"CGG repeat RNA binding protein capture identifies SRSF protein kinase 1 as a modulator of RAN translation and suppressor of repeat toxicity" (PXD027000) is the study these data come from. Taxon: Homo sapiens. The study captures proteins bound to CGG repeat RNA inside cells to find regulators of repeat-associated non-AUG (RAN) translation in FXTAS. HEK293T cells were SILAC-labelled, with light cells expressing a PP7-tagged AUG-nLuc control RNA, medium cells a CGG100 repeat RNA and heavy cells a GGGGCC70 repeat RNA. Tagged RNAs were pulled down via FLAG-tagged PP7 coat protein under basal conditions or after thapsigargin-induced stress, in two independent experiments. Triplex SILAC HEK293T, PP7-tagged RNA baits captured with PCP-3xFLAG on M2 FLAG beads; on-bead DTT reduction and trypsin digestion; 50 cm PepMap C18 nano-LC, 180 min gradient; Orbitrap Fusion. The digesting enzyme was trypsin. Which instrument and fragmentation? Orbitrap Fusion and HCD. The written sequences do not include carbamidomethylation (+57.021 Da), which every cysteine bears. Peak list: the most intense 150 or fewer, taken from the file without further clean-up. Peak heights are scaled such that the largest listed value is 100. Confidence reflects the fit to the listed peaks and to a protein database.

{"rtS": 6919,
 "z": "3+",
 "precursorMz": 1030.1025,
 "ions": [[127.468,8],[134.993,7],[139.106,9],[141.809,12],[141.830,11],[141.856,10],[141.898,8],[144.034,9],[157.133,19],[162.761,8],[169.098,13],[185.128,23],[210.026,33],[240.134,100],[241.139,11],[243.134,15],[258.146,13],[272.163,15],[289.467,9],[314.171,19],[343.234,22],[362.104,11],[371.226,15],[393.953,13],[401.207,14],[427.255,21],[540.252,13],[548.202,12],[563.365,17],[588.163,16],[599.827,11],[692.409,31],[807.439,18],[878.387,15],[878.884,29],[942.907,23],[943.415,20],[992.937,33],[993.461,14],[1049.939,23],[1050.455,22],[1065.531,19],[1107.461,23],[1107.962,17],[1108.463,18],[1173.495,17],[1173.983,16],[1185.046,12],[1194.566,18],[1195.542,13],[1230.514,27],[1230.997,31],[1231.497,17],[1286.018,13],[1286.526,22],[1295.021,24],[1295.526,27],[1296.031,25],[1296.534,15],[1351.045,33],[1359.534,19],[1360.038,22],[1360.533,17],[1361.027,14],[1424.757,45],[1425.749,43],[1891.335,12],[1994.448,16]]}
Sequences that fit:
#1 VSALEEDMDDVESSEEEEEEDEK[Label:13C(6)15N(2)]LER[Label:13C(6)15N(4)], probability 0.99
Mods: a heavy SILAC label on K23 and a heavy SILAC label on R26; Molecular formula: C110[13C]12H192N24[15N]6O60S; Mass error: +0.5 ppm; Intensity explained: 62%; Bond coverage: 16 of 25; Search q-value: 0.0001
Peak annotations:
- 169.098: b2-H2O+
- 185.128: y1+
- 240.134: b3-H2O+
- 241.139: b3-H2O+ iso1
- 243.134: internal LE
- 258.146: b3+
- 272.163: internal SAL
- 314.171: y2+
- 343.234: a4+
- 362.104: internal DMD
- 371.226: b4+
- 401.207: internal SALE
- 427.255: y3+
- 563.365: y4+
- 692.409: y5+
- 807.439: y6+
- 878.387: y14++
- 878.884: y14++ iso1
- 942.907: y15++
- 943.415: y15++ iso1
- 1049.939: y17++
- 1065.531: y8+
- 1107.461: y18++
- 1107.962: y18++ iso1
- 1108.463: y18++ iso2
- 1194.566: y9+
- 1230.514: y20++
- 1286.018: y21-H2O++
- 1286.526: y21-H2O++ iso1
- 1295.021: y21++
- 1295.526: y21++ iso1
- 1296.031: y21++ iso2
- 1296.534: y21++ iso3
- 1351.045: y22-NH3++
- 1359.534: y22++
- 1360.038: y22++ iso1
- 1360.533: y22++ iso2
- 1361.027: y22++ iso3